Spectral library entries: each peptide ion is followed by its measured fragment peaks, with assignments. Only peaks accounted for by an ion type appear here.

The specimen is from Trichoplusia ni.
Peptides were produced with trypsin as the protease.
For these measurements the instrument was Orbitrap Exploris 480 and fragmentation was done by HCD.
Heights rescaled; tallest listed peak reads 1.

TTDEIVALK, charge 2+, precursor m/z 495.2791
1) 129.103  0.182 (y1-H2O)
2) 130.087  1.000 (y1-NH3)
3) 147.114  0.276 (y1)
4) 175.109  0.847 (a2)
5) 203.105  0.357 (b2)
6) 217.084  0.122 (internal-TD)
7) 245.079  0.210 (internal-DE)
8) 260.199  0.142 (y2)
9) 331.237  0.333 (y3)
10) 358.164  0.259 (internal-DEI)
11) 430.306  0.332 (y4)
12) 447.179  0.130 (b4)
13) 457.233  0.240 (internal-DEIV)
14) 543.392  0.124 (y5)
15) 672.433  0.351 (y6)
16) 787.462  0.686 (y7)
17) 888.510  0.212 (y8)
Estimated confidence: 0.99